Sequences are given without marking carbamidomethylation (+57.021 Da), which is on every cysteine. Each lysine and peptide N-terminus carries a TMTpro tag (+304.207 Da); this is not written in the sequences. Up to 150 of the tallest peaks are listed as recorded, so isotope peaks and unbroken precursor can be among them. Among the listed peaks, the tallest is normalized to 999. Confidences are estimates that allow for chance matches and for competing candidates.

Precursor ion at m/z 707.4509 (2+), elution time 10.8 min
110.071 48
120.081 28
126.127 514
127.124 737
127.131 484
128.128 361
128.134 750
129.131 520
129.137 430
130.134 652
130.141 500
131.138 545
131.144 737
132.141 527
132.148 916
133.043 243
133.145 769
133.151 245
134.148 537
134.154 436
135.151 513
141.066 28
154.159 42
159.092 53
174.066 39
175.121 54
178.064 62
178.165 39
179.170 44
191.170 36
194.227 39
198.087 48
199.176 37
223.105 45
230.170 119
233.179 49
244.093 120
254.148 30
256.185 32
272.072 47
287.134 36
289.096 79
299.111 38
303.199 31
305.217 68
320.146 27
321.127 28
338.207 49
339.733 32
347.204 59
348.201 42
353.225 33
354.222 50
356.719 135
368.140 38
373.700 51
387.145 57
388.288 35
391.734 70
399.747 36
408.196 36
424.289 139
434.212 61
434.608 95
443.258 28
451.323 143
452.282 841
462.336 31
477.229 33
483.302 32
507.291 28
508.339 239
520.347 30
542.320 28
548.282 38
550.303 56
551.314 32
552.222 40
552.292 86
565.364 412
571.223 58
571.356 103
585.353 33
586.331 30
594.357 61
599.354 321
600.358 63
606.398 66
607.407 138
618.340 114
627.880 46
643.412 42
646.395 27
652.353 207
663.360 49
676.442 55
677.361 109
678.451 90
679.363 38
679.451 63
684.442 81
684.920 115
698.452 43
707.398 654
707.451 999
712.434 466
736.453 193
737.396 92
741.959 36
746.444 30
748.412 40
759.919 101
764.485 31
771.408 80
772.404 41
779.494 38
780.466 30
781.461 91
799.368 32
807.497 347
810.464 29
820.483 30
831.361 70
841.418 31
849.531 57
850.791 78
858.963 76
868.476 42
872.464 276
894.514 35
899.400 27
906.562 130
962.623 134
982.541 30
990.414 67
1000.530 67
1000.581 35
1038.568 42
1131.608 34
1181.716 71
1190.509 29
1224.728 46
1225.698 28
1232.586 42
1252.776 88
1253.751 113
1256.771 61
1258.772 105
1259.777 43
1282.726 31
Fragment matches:
120.08 → immonium F
126.13 → reporter
127.12 → reporter
127.13 → reporter
128.13 → reporter
128.13 → reporter
129.13 → reporter
129.14 → reporter
130.13 → reporter
130.14 → reporter
131.14 → reporter
131.14 → reporter
132.14 → reporter
132.15 → reporter
133.15 → reporter
133.15 → reporter
134.15 → reporter
134.15 → reporter
135.15 → reporter
424.29 → a1
451.32 → y1
452.28 → b1
508.34 → y2
565.36 → b2
607.41 → y3
678.45 → b3
679.45 → b3 13C
698.45 → parent-H2O(2+)
707.45 → parent(2+)
736.45 → y4
779.49 → a4
807.50 → b4
849.53 → y5
906.56 → b5
962.62 → y6
Candidate peptides:
1. FLLEVGK [0.99]
Modifications: only the fixed ones
Monoisotopic mass: 1412.8888 Da
Precursor error: -1.1 ppm
Explained intensity: 64%
Protein: Synaptic vesicle glycoprotein 2C (SV2C, Q496J9)
Residues: 346-352
Species: Homo sapiens

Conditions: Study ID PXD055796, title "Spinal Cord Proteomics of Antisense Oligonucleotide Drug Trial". Origin (species): Homo sapiens. Conditions of this sample: run type: fraction series; material: spinal cord tissue; extract: high-pH reversed-phase peptide fraction; fraction: 28. Protease used: trypsin. Spectra were recorded on Orbitrap Astral using HCD fragmentation.